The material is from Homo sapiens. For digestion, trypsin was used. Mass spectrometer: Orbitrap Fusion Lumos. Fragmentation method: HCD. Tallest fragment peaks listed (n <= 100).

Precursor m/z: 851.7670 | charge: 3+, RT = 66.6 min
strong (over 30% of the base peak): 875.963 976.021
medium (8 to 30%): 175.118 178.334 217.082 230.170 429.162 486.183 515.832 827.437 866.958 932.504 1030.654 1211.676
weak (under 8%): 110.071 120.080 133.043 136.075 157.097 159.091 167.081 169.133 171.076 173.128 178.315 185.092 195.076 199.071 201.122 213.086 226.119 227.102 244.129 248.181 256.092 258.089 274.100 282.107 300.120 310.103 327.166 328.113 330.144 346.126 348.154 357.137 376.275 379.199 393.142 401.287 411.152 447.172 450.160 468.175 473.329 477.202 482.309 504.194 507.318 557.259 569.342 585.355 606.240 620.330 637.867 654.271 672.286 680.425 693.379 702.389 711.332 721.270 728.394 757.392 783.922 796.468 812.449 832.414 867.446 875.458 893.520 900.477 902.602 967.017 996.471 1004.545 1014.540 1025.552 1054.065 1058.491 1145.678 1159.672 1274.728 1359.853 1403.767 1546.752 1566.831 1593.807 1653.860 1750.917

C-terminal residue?
Arginine, symbol R.

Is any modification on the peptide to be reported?
Yes, it has acetylation on the N-terminus and a TMT 6/10/11-plex tag on K18.

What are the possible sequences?
1. (ac)-STDTGVSLPSYEEDQGSK(tmt)LIR: 0.99

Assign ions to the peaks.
{"136.075": "imm. Y", "157.097": "int(GV)", "167.081": "int(PS-H2O)", "173.128": "int(SL-CO)", "175.118": "y1", "185.092": "int(PS)", "199.071": "int(TD-H2O)", "201.122": "int(SL)", "213.086": "b2-H2O", "217.082": "int(TD)", "226.119": "int(GVS-H2O)", "230.170": "whole tag", "244.129": "int(GVS)", "328.113": "b3-H2O", "330.144": "int(PSY-H2O)", "346.126": "b3", "348.154": "int(PSY)", "401.287": "y3", "429.162": "b4-H2O", "447.172": "b4", "477.202": "int(PSYE)", "486.183": "b5-H2O", "504.194": "b5", "507.318": "y7-NH3 2+", "515.832": "y7 2+", "606.240": "int(PSYEE)", "637.867": "y9 2+", "672.286": "b7-H2O", "693.379": "y10-H2O 2+", "702.389": "y10 2+", "721.270": "int(PSYEED)", "783.922": "y11 2+", "827.437": "y12 2+", "866.958": "y13-H2O 2+", "867.446": "y13-NH3 2+", "875.963": "y13 2+", "902.602": "y6", "932.504": "y14 2+", "967.017": "y15-H2O 2+", "976.021": "y15 2+", "1025.552": "y16 2+", "1030.654": "y7", "1054.065": "y17 2+", "1145.678": "y8", "1274.728": "y9", "1403.767": "y10", "1566.831": "y11", "1653.860": "y12", "1750.917": "y13"}

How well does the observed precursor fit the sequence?
Expected m/z 851.7676; deviation -0.7 ppm.

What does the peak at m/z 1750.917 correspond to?
m/z 1750.917 is y13: the last 13 residues (PSYEEDQGSKLIR), charge 1+.

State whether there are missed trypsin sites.
Number missed: 1, directly after K18.